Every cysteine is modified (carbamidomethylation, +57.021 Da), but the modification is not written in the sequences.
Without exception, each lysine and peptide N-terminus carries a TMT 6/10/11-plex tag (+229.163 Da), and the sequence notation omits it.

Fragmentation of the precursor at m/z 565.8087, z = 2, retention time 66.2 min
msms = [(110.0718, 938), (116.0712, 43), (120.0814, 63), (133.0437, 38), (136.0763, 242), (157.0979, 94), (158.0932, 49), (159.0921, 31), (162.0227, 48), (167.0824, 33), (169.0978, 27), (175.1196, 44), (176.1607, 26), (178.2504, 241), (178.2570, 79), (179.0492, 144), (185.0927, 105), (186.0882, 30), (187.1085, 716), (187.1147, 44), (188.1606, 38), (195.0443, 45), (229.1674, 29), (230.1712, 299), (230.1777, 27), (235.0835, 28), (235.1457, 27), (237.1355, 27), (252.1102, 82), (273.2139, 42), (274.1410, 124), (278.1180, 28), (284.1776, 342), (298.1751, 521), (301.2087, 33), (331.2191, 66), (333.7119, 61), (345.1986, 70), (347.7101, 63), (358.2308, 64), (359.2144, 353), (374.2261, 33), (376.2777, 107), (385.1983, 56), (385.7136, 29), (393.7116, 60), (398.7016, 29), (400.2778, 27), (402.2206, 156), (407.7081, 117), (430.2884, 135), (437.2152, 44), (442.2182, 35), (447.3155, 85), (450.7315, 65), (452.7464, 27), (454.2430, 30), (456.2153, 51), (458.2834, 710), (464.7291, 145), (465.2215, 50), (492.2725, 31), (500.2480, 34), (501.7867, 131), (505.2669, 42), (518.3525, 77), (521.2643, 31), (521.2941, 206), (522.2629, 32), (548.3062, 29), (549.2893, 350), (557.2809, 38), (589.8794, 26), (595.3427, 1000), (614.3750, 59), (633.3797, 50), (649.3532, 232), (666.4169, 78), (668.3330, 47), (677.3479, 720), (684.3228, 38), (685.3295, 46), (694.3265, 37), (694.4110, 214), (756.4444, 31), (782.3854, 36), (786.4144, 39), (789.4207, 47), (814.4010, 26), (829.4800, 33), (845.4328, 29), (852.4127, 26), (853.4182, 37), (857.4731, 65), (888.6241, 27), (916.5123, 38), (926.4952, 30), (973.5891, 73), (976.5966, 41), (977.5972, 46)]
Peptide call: EVHVYSPA (confidence 95%)
Precursor mass error: +5.1 ppm | Share of listed intensity explained: 46% | Bond coverage: 6 of 7 | From protein: Carboxynorspermidine decarboxylase (Dhaf_1556, B8FP81) | Cleavage: one end was not made by the enzyme | Order not shown by the fragments: P7-A8
Marked peaks: {"b3": 595.3427, "imm(H)": 110.0718, "y2": 187.1085, "b2": 458.2834, "b1": 359.2144, "intact tag": 230.1712, "imm(Y)": 136.0763, "b4": 694.4110, "a2": 430.2884, "y3": 274.1410, "int. SP": 185.0927, "int. SP-28": 157.0979, "a4": 666.4169, "a1": 331.2191, "b5": 857.4731, "b4^2": 347.7101, "a5": 829.4800, "int. SP-18": 167.0824, "b6-18": 926.4952, "int. VH": 237.1355, "y2-18": 169.0978}

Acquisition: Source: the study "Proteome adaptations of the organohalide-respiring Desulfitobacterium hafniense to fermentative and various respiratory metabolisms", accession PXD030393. This sample is of Desulfitobacterium hafniense DCB-2 origin. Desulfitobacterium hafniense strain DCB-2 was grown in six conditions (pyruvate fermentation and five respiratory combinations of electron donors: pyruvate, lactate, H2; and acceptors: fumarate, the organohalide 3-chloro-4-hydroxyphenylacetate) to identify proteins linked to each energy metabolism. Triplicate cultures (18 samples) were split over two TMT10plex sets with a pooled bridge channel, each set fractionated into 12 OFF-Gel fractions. Experimental condition: strain: DCB-2; material: cells; extract: OFF-Gel peptide fraction; fraction: 04. Proteins were digested with trypsin. Spectra were acquired by HCD fragmentation; the instrument was Orbitrap Fusion Lumos.